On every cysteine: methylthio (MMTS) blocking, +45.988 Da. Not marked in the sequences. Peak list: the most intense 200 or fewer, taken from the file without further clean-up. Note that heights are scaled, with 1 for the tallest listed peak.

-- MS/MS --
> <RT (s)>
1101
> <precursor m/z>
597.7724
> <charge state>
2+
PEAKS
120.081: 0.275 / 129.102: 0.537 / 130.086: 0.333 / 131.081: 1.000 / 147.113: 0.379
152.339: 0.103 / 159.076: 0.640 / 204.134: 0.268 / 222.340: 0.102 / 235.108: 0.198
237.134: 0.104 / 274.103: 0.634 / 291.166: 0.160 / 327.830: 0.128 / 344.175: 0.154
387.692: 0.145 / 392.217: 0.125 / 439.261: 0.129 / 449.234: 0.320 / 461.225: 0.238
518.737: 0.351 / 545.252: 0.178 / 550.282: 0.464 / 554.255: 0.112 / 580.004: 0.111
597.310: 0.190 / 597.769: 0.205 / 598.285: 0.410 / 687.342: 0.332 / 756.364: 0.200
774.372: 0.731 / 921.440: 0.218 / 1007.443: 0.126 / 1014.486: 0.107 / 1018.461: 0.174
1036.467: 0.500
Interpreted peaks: 120.081 is F immonium | 129.102 is y1-H2O | 130.086 is y1-NH3 | 131.081 is a2 | 147.113 is y1 | 159.076 is b2 | 204.134 is y2 | 235.108 is int FS | 274.103 is b3 | 291.166 is y3 | 344.175 is y7++ | 387.692 is y8++ | 392.217 is y4 | 449.234 is y5 | 461.225 is y9++ | 518.737 is y10++ | 545.252 is y11-H2O++ | 550.282 is y6 | 554.255 is y11++ | 597.769 is precursor++ | 687.342 is y7 | 756.364 is y8-H2O | 774.372 is y8 | 921.440 is y9 | 1018.461 is y10-H2O | 1036.467 is y10
Leading candidate: SADFSHTGTSGK - 99%
Calculated monoisotopic mass: 1193.5313 Da; Intensity explained: 85%; Bonds covered: 11 of 11; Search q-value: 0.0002; Protein match: C2H2-type domain-containing protein (AXG93_2294s1380, A0A176WEI8); Protein positions: 489-500; Precursor neutral mass: 1193.530 Da; Residues whose order the peaks leave open: none

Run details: The sample was taken from Marchantia polymorpha. The digest was prepared with trypsin. Note that the data were acquired on Orbitrap Exploris 480 with HCD fragmentation.